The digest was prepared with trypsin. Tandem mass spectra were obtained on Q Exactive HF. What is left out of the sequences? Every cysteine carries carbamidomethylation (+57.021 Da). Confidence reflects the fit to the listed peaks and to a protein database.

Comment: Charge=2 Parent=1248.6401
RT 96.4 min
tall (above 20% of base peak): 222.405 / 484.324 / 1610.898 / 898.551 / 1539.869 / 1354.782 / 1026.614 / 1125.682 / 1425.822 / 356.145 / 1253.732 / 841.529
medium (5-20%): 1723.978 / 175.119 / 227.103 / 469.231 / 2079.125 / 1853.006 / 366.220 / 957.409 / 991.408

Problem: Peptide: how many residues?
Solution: Number of residues: 24.

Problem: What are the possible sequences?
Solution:
1. AGDSSPEELANATQVQGPFLPIVR: high

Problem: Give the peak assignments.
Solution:
  484.324 y4
  1610.898 y15
  898.551 y8
  1539.869 y14
  1354.782 y12
  1026.614 y9
  1125.682 y10
  1425.822 y13
  356.145 PEE internal
  1253.732 y11
  841.529 y7
  1723.978 y16
  175.119 y1
  227.103 PE internal
  469.231 PEEL internal
  2079.125 y19
  957.409 b10

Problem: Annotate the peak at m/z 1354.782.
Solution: m/z 1354.782 is identified as y12, representing the last 12 residues (TQVQGPFLPIVR), charge 1+.

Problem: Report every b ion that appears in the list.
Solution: b10.